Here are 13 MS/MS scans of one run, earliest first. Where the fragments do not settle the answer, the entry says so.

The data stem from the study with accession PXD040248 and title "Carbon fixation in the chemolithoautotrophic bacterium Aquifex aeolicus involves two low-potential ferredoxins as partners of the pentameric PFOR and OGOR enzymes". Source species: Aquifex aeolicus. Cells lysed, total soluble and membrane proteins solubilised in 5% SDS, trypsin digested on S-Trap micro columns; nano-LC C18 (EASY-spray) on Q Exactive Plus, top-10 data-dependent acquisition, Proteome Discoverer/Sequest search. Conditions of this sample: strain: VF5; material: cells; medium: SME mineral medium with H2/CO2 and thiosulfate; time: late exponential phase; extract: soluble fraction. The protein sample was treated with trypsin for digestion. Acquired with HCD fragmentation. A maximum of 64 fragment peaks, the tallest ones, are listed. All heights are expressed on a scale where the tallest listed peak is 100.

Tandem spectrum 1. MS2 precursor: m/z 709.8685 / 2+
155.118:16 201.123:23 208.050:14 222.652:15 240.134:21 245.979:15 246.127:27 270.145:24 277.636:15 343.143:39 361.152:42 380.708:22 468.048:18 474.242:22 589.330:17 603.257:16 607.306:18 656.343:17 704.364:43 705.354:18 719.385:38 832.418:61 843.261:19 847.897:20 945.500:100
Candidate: LSC(cam)ILQN(deam)AETIR (98%)
Fragment matches:
155.118 16 unassigned
201.123 23 b2
208.050 14 unassigned
222.652 15 unassigned
240.134 21 unassigned
245.979 15 unassigned
246.127 27 unassigned
270.145 24 unassigned
277.636 15 unassigned
343.143 39 b3-H2O
361.152 42 b3
380.708 22 unassigned
468.048 18 unassigned
474.242 22 b4
589.330 17 y5
603.257 16 unassigned
607.306 18 unassigned
656.343 17 unassigned
704.364 43 y6
705.354 18 unassigned
719.385 38 unassigned
832.418 61 y7
843.261 19 unassigned
847.897 20 unassigned
945.500 100 y8

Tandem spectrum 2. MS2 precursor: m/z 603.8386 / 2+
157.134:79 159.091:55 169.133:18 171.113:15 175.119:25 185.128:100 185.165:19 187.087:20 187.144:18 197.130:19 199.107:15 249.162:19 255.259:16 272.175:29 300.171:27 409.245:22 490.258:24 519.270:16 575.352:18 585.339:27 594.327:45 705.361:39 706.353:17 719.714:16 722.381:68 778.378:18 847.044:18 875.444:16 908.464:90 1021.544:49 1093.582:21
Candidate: LALWQANYVK with an M+1 precursor (99%)
Fragment matches:
157.134 79 a2
159.091 55 immonium W
169.133 18 unassigned
171.113 15 unassigned
175.119 25 unassigned
185.128 100 b2
185.165 19 unassigned
187.087 20 unassigned
187.144 18 unassigned
197.130 19 unassigned
199.107 15 unassigned
249.162 19 unassigned
255.259 16 unassigned
272.175 29 int(LW-CO)
300.171 27 int(LW)
409.245 22 y3
490.258 24 unassigned
519.270 16 unassigned
575.352 18 unassigned
585.339 27 unassigned
594.327 45 y5
705.361 39 y6-NH3
706.353 17 unassigned
719.714 16 unassigned
722.381 68 y6
778.378 18 unassigned
847.044 18 unassigned
875.444 16 unassigned
908.464 90 y7
1021.544 49 y8
1093.582 21 unassigned

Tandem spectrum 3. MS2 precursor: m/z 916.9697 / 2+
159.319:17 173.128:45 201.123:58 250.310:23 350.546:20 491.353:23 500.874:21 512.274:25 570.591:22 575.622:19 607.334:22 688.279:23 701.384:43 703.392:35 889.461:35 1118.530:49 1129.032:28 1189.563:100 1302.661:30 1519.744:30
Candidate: SLIDTLANDTSPKDVDK with an M+1 precursor (90%)
Fragment matches:
159.319 17 unassigned
173.128 45 a2
201.123 58 b2
250.310 23 unassigned
350.546 20 unassigned
491.353 23 unassigned
500.874 21 unassigned
512.274 25 b5-H2O
570.591 22 unassigned
575.622 19 unassigned
607.334 22 unassigned
688.279 23 unassigned
701.384 43 y6
703.392 35 unassigned
889.461 35 y8
1118.530 49 y10
1129.032 28 unassigned
1189.563 100 y11
1302.661 30 y12
1519.744 30 unassigned

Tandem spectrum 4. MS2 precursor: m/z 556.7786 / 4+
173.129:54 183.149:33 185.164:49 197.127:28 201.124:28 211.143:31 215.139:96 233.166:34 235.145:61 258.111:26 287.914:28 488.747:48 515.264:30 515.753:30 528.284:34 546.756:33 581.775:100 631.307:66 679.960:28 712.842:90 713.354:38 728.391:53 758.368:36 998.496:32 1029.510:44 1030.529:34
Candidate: ELASLGEVYVADAFGTC(cam)HRK with an M+1 precursor (90%)
Fragment matches:
173.129 54 unassigned
183.149 33 unassigned
185.164 49 unassigned
197.127 28 unassigned
201.124 28 unassigned
211.143 31 unassigned
215.139 96 a2
233.166 34 unassigned
235.145 61 unassigned
258.111 26 unassigned
287.914 28 unassigned
488.747 48 y8(2+)
515.264 30 unassigned
515.753 30 unassigned
528.284 34 unassigned
546.756 33 unassigned
581.775 100 y10(2+)
631.307 66 y11(2+)
679.960 28 unassigned
712.842 90 y12(2+)
713.354 38 unassigned
728.391 53 unassigned
758.368 36 y6
998.496 32 unassigned
1029.510 44 unassigned
1030.529 34 unassigned

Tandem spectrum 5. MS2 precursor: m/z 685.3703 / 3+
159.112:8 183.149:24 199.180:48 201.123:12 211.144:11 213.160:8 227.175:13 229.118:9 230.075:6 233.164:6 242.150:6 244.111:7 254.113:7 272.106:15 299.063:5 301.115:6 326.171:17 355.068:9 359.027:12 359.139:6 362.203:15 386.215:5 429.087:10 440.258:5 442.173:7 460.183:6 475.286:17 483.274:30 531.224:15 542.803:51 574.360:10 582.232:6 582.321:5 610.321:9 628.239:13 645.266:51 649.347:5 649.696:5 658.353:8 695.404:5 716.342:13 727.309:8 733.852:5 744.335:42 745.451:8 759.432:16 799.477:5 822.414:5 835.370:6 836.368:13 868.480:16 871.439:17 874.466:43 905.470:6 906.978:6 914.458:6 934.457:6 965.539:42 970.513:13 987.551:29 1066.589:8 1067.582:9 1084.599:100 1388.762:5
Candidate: IIPC(pam)STANVPLDANVLNTK (70%)
Fragment matches:
159.112 8 unassigned
183.149 24 int(IP-CO)
199.180 48 a2
201.123 12 int(LD-CO)
211.144 11 int(IP)
213.160 8 int(VL)
227.175 13 b2
229.118 9 int(LD)
230.075 6 unassigned
233.164 6 unassigned
242.150 6 unassigned
244.111 7 int(PC(pam)-CO)
254.113 7 unassigned
272.106 15 int(PC(pam))
299.063 5 unassigned
301.115 6 int(DAN)
326.171 17 int(PLD)
355.068 9 unassigned
359.027 12 unassigned
359.139 6 int(PC(pam)S)
362.203 15 y3
386.215 5 unassigned
429.087 10 unassigned
440.258 5 unassigned
442.173 7 unassigned
460.183 6 int(PC(pam)ST)
475.286 17 y4
483.274 30 unassigned
531.224 15 int(PC(pam)STA)
542.803 51 y10(2+)
574.360 10 y5
582.232 6 unassigned
582.321 5 unassigned
610.321 9 int(PLDANV)
628.239 13 unassigned
645.266 51 int(PC(pam)STAN)
649.347 5 y12(2+)
649.696 5 unassigned
658.353 8 unassigned
695.404 5 unassigned
716.342 13 unassigned
727.309 8 unassigned
733.852 5 unassigned
744.335 42 unassigned
745.451 8 unassigned
759.432 16 y7
799.477 5 unassigned
822.414 5 unassigned
835.370 6 unassigned
836.368 13 unassigned
868.480 16 unassigned
871.439 17 b8
874.466 43 y8
905.470 6 y17-H2O(2+)
906.978 6 unassigned
914.458 6 y17(2+)
934.457 6 unassigned
965.539 42 unassigned
970.513 13 b9
987.551 29 y9
1066.589 8 y10-H2O
1067.582 9 y10-NH3
1084.599 100 y10
1388.762 5 unassigned

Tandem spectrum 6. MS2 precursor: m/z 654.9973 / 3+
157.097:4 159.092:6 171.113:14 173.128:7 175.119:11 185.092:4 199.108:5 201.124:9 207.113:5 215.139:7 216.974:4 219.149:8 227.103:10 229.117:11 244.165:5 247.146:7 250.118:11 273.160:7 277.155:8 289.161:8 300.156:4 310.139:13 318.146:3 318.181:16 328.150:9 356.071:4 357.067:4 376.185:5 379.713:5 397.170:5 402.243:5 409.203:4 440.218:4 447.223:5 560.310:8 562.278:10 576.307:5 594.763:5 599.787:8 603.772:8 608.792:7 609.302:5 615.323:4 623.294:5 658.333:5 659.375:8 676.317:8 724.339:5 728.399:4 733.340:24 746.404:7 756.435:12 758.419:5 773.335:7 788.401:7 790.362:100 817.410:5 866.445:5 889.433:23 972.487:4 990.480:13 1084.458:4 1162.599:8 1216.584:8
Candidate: VAFVELSPETVGGNC(cam)LNR with an M+1 precursor (99%)
Fragment matches:
157.097 4 int(VG)
159.092 6 unassigned
171.113 14 b2
173.128 7 int(LS-CO)
175.119 11 y1
185.092 4 int(SP)
199.108 5 int(PE-CO)
201.124 9 int(LS)
207.113 5 unassigned
215.139 7 unassigned
216.974 4 unassigned
219.149 8 int(FV-CO)
227.103 10 int(PE)
229.117 11 int(VE)
244.165 5 unassigned
247.146 7 int(FV)
250.118 11 unassigned
273.160 7 unassigned
277.155 8 unassigned
289.161 8 y2
300.156 4 unassigned
310.139 13 int(PET-H2O)
318.146 3 unassigned
318.181 16 b3
328.150 9 int(PET)
356.071 4 unassigned
357.067 4 unassigned
376.185 5 int(FVE)
379.713 5 unassigned
397.170 5 unassigned
402.243 5 y3
409.203 4 unassigned
440.218 4 unassigned
447.223 5 int(AFVE)
560.310 8 unassigned
562.278 10 y4
576.307 5 unassigned
594.763 5 unassigned
599.787 8 y11-H2O(2+)
603.772 8 unassigned
608.792 7 y11(2+)
609.302 5 unassigned
615.323 4 unassigned
623.294 5 unassigned
658.333 5 unassigned
659.375 8 b6
676.317 8 y5
724.339 5 unassigned
728.399 4 b7-H2O
733.340 24 y6
746.404 7 b7
756.435 12 unassigned
758.419 5 unassigned
773.335 7 y7-NH3
788.401 7 unassigned
790.362 100 y7
817.410 5 unassigned
866.445 5 unassigned
889.433 23 y8
972.487 4 b9
990.480 13 y9
1084.458 4 unassigned
1162.599 8 unassigned
1216.584 8 y11

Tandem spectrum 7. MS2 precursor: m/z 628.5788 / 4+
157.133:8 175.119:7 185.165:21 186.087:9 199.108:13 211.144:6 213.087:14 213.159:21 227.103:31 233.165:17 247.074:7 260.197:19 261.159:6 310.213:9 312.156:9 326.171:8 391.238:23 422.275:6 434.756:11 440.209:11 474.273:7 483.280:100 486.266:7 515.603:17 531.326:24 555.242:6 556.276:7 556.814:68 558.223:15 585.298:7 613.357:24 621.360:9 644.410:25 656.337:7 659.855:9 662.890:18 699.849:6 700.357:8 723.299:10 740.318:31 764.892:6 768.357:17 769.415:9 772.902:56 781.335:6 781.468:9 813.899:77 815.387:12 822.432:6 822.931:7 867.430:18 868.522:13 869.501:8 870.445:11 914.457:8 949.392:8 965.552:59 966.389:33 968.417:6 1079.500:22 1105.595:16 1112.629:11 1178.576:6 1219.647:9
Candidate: MDPDVPLVVPEVNPEDVKDFKK with an M+1 precursor (90%)
Fragment matches:
157.133 8 unassigned
175.119 7 unassigned
185.165 21 unassigned
186.087 9 unassigned
199.108 13 unassigned
211.144 6 unassigned
213.087 14 unassigned
213.159 21 unassigned
227.103 31 unassigned
233.165 17 unassigned
247.074 7 b2
260.197 19 unassigned
261.159 6 unassigned
310.213 9 unassigned
312.156 9 unassigned
326.171 8 unassigned
391.238 23 unassigned
422.275 6 y3
434.756 11 unassigned
440.209 11 unassigned
474.273 7 unassigned
483.280 100 unassigned
486.266 7 unassigned
515.603 17 y13(3+)
531.326 24 unassigned
555.242 6 unassigned
556.276 7 unassigned
556.814 68 unassigned
558.223 15 b5
585.298 7 unassigned
613.357 24 unassigned
621.360 9 unassigned
644.410 25 unassigned
656.337 7 unassigned
659.855 9 y11(2+)
662.890 18 unassigned
699.849 6 unassigned
700.357 8 unassigned
723.299 10 unassigned
740.318 31 unassigned
764.892 6 unassigned
768.357 17 b7
769.415 9 unassigned
772.902 56 y13(2+)
781.335 6 unassigned
781.468 9 unassigned
813.899 77 unassigned
815.387 12 unassigned
822.432 6 y14(2+)
822.931 7 y14(2+)+i
867.430 18 b8
868.522 13 unassigned
869.501 8 unassigned
870.445 11 unassigned
914.457 8 unassigned
949.392 8 unassigned
965.552 59 unassigned
966.389 33 unassigned
968.417 6 unassigned
1079.500 22 unassigned
1105.595 16 y9
1112.629 11 unassigned
1178.576 6 unassigned
1219.647 9 y10

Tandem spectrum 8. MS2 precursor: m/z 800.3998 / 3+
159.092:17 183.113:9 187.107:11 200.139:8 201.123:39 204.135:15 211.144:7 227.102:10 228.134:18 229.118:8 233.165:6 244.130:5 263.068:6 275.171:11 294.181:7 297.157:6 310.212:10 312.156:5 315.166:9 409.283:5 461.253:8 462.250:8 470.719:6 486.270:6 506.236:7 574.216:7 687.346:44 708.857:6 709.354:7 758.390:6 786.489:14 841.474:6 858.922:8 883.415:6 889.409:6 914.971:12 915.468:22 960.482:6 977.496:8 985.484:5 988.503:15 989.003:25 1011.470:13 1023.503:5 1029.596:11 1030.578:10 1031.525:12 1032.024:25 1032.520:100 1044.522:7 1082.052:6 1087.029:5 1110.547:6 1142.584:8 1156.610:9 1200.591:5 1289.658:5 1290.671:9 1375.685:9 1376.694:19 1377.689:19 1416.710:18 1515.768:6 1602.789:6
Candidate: M(ox)DPDVPLVVPEVNPEDVKDFK with an M+1 precursor (70%)
Fragment matches:
159.092 17 unassigned
183.113 9 unassigned
187.107 11 unassigned
200.139 8 unassigned
201.123 39 unassigned
204.135 15 unassigned
211.144 7 unassigned
227.102 10 unassigned
228.134 18 unassigned
229.118 8 unassigned
233.165 6 unassigned
244.130 5 unassigned
263.068 6 b2
275.171 11 unassigned
294.181 7 y2
297.157 6 unassigned
310.212 10 unassigned
312.156 5 unassigned
315.166 9 unassigned
409.283 5 unassigned
461.253 8 unassigned
462.250 8 unassigned
470.719 6 unassigned
486.270 6 unassigned
506.236 7 unassigned
574.216 7 b5
687.346 44 unassigned
708.857 6 y12(2+)
709.354 7 y12(2+)+i
758.390 6 y13(2+)
786.489 14 unassigned
841.474 6 unassigned
858.922 8 unassigned
883.415 6 b8
889.409 6 unassigned
914.971 12 unassigned
915.468 22 unassigned
960.482 6 y8-NH3
977.496 8 y8
985.484 5 unassigned
988.503 15 unassigned
989.003 25 unassigned
1011.470 13 unassigned
1023.503 5 unassigned
1029.596 11 unassigned
1030.578 10 unassigned
1031.525 12 unassigned
1032.024 25 unassigned
1032.520 100 unassigned
1044.522 7 unassigned
1082.052 6 unassigned
1087.029 5 unassigned
1110.547 6 unassigned
1142.584 8 unassigned
1156.610 9 unassigned
1200.591 5 unassigned
1289.658 5 b12-H2O
1290.671 9 b12-H2O+i
1375.685 9 unassigned
1376.694 19 unassigned
1377.689 19 unassigned
1416.710 18 y12
1515.768 6 y13
1602.789 6 unassigned

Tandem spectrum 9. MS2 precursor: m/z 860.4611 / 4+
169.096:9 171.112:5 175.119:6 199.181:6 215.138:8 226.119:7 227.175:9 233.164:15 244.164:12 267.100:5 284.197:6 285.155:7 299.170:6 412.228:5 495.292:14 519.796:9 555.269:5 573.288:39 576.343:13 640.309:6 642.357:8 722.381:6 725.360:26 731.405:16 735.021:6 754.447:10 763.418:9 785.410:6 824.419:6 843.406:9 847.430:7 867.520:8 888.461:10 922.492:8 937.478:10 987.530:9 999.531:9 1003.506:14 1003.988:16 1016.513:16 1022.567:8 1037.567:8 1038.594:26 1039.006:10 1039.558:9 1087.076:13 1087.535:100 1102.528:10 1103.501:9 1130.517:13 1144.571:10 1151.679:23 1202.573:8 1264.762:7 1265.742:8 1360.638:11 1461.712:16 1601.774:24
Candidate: GLKENVIIGNIIPAGTGVDEYREVDVIPAEEK with an M+1 precursor (90%)
Fragment matches:
169.096 9 int(PA)
171.112 5 b2
175.119 6 unassigned
199.181 6 int(II-CO)
215.138 8 unassigned
226.119 7 int(PAG)
227.175 9 int(II)
233.164 15 unassigned
244.164 12 unassigned
267.100 5 unassigned
284.197 6 int(IIG)
285.155 7 int(IGN)
299.170 6 unassigned
412.228 5 unassigned
495.292 14 unassigned
519.796 9 b10(2+)
555.269 5 unassigned
573.288 39 y5
576.343 13 b11(2+)
640.309 6 unassigned
642.357 8 unassigned
722.381 6 unassigned
725.360 26 y20(3+)
731.405 16 unassigned
735.021 6 unassigned
754.447 10 b7
763.418 9 unassigned
785.410 6 unassigned
824.419 6 unassigned
843.406 9 unassigned
847.430 7 unassigned
867.520 8 unassigned
888.461 10 unassigned
922.492 8 unassigned
937.478 10 unassigned
987.530 9 b20-NH3(2+)
999.531 9 y9
1003.506 14 unassigned
1003.988 16 unassigned
1016.513 16 unassigned
1022.567 8 unassigned
1037.567 8 unassigned
1038.594 26 b10
1039.006 10 y19(2+)
1039.558 9 unassigned
1087.076 13 unassigned
1087.535 100 y20(2+)
1102.528 10 unassigned
1103.501 9 unassigned
1130.517 13 unassigned
1144.571 10 unassigned
1151.679 23 b11
1202.573 8 unassigned
1264.762 7 b12
1265.742 8 unassigned
1360.638 11 unassigned
1461.712 16 unassigned
1601.774 24 unassigned

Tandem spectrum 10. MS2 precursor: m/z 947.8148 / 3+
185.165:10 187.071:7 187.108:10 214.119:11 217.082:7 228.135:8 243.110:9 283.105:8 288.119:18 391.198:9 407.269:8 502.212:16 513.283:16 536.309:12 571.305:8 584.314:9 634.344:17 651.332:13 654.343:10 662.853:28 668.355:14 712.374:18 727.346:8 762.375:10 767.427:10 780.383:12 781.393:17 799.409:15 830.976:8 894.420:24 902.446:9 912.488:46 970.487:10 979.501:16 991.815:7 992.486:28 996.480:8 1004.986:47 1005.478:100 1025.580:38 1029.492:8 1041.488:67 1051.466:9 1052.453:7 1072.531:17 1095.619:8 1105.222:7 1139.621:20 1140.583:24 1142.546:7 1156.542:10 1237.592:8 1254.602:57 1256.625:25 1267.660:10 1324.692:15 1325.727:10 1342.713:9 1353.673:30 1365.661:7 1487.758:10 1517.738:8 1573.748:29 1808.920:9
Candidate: NREIAQSLLNQGYVNVFNEDEFLK with an M+1 precursor (99%)
Fragment matches:
185.165 10 unassigned
187.071 7 unassigned
187.108 10 unassigned
214.119 11 int(VN)
217.082 7 unassigned
228.135 8 int(LN)
243.110 9 int(NQ)
283.105 8 unassigned
288.119 18 unassigned
391.198 9 b7-H2O(2+)
407.269 8 y3
502.212 16 unassigned
513.283 16 b4
536.309 12 y4
571.305 8 unassigned
584.314 9 b5
634.344 17 b11(2+)
651.332 13 y5
654.343 10 b12-NH3(2+)
662.853 28 b12(2+)
668.355 14 unassigned
712.374 18 b6
727.346 8 unassigned
762.375 10 y6-H2O
767.427 10 unassigned
780.383 12 y6
781.393 17 b7-H2O
799.409 15 b7
830.976 8 unassigned
894.420 24 y7
902.446 9 unassigned
912.488 46 b8
970.487 10 unassigned
979.501 16 unassigned
991.815 7 unassigned
992.486 28 unassigned
996.480 8 unassigned
1004.986 47 unassigned
1005.478 100 unassigned
1025.580 38 b9
1029.492 8 unassigned
1041.488 67 y8
1051.466 9 unassigned
1052.453 7 unassigned
1072.531 17 unassigned
1095.619 8 unassigned
1105.222 7 unassigned
1139.621 20 b10
1140.583 24 unassigned
1142.546 7 unassigned
1156.542 10 unassigned
1237.592 8 y10-NH3
1254.602 57 y10
1256.625 25 unassigned
1267.660 10 b11
1324.692 15 b12
1325.727 10 unassigned
1342.713 9 unassigned
1353.673 30 y11
1365.661 7 unassigned
1487.758 10 b13
1517.738 8 unassigned
1573.748 29 y13
1808.920 9 unassigned

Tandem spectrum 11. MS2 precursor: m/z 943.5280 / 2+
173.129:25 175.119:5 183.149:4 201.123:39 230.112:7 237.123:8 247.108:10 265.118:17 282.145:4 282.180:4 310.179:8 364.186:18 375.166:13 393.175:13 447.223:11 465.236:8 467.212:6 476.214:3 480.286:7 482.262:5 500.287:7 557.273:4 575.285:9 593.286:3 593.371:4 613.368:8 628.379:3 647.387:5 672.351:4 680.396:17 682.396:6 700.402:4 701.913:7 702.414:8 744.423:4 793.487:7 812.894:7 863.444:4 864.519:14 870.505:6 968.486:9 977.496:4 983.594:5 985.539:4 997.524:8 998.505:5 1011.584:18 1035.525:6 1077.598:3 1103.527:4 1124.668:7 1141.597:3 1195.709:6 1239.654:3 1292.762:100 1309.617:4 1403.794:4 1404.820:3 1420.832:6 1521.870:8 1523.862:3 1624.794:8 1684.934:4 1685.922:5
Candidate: TVYTQPALFAISLGIYK with an M+1 precursor (99%)
Fragment matches:
173.129 25 a2
175.119 5 unassigned
183.149 4 unassigned
201.123 39 b2
230.112 7 int(TQ)
237.123 8 int(YT-CO)
247.108 10 int(YT-H2O)
265.118 17 int(YT)
282.145 4 unassigned
282.180 4 int(PAL)
310.179 8 y2
364.186 18 b3
375.166 13 int(YTQ-H2O)
393.175 13 int(YTQ)
447.223 11 b4-H2O
465.236 8 b4
467.212 6 unassigned
476.214 3 unassigned
480.286 7 y4
482.262 5 unassigned
500.287 7 int(PALFA)
557.273 4 unassigned
575.285 9 b5-H2O
593.286 3 b5
593.371 4 y5
613.368 8 int(PALFAI)
628.379 3 unassigned
647.387 5 unassigned
672.351 4 unassigned
680.396 17 y6
682.396 6 unassigned
700.402 4 unassigned
701.913 7 y13-H2O(2+)
702.414 8 y13-NH3(2+)
744.423 4 unassigned
793.487 7 y7
812.894 7 unassigned
863.444 4 unassigned
864.519 14 y8
870.505 6 unassigned
968.486 9 unassigned
977.496 4 unassigned
983.594 5 unassigned
985.539 4 unassigned
997.524 8 unassigned
998.505 5 unassigned
1011.584 18 y9
1035.525 6 unassigned
1077.598 3 unassigned
1103.527 4 unassigned
1124.668 7 y10
1141.597 3 unassigned
1195.709 6 y11
1239.654 3 unassigned
1292.762 100 y12
1309.617 4 unassigned
1403.794 4 y13-NH3
1404.820 3 unassigned
1420.832 6 y13
1521.870 8 y14
1523.862 3 unassigned
1624.794 8 unassigned
1684.934 4 y15
1685.922 5 unassigned

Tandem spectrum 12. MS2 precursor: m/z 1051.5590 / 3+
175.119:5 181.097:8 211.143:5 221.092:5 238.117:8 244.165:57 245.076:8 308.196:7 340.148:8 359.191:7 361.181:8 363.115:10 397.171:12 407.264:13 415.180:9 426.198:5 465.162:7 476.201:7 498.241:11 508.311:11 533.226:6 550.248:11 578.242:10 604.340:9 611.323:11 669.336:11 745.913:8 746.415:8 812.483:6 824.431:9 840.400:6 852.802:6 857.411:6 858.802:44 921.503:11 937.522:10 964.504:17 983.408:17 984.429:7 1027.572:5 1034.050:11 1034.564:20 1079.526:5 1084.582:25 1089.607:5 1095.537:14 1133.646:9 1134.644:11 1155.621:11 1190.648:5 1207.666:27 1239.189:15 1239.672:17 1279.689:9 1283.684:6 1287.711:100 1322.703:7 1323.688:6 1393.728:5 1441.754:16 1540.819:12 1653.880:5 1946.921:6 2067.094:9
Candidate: EDLGYPPLVTPTSQIVGTQAFLNVLHGER with an M+1 precursor (90%)
Fragment matches:
175.119 5 y1
181.097 8 y3(2+)
211.143 5 int(PL)
221.092 5 int(GY)
238.117 8 unassigned
244.165 57 unassigned
245.076 8 b2
308.196 7 int(PPL)
340.148 8 b3-H2O
359.191 7 unassigned
361.181 8 y3
363.115 10 unassigned
397.171 12 b4-H2O
407.264 13 int(PPLV)
415.180 9 b4
426.198 5 unassigned
465.162 7 unassigned
476.201 7 unassigned
498.241 11 y4
508.311 11 int(PPLVT)
533.226 6 unassigned
550.248 11 a5
578.242 10 b5
604.340 9 unassigned
611.323 11 y5
669.336 11 unassigned
745.913 8 unassigned
746.415 8 unassigned
812.483 6 unassigned
824.431 9 y7
840.400 6 unassigned
852.802 6 unassigned
857.411 6 unassigned
858.802 44 unassigned
921.503 11 unassigned
937.522 10 y8
964.504 17 unassigned
983.408 17 unassigned
984.429 7 unassigned
1027.572 5 unassigned
1034.050 11 y19(2+)
1034.564 20 unassigned
1079.526 5 unassigned
1084.582 25 y9
1089.607 5 unassigned
1095.537 14 unassigned
1133.646 9 unassigned
1134.644 11 unassigned
1155.621 11 y10
1190.648 5 y22(2+)
1207.666 27 unassigned
1239.189 15 y23(2+)
1239.672 17 unassigned
1279.689 9 unassigned
1283.684 6 y11
1287.711 100 y24(2+)
1322.703 7 unassigned
1323.688 6 unassigned
1393.728 5 unassigned
1441.754 16 y13
1540.819 12 y14
1653.880 5 y15
1946.921 6 unassigned
2067.094 9 y19

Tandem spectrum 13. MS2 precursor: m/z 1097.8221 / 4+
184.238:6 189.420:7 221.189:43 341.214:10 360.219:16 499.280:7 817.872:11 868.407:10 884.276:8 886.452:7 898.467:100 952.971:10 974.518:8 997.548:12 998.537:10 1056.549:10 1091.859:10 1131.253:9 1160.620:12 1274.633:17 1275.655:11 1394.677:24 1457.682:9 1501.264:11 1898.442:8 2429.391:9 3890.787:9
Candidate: TFVLADEKEDELEDVVAVLKETQADVLINYVPVGAEQAAR with an M+1 precursor (60%)
Fragment matches:
184.238 6 unassigned
189.420 7 unassigned
221.189 43 unassigned
341.214 10 unassigned
360.219 16 unassigned
499.280 7 y10(2+)
817.872 11 b14(2+)
868.407 10 unassigned
884.276 8 unassigned
886.452 7 b8-H2O
898.467 100 y9
952.971 10 unassigned
974.518 8 unassigned
997.548 12 y10
998.537 10 unassigned
1056.549 10 unassigned
1091.859 10 unassigned
1131.253 9 unassigned
1160.620 12 y11
1274.633 17 y12
1275.655 11 unassigned
1394.677 24 b25(2+)
1457.682 9 unassigned
1501.264 11 unassigned
1898.442 8 unassigned
2429.391 9 unassigned
3890.787 9 unassigned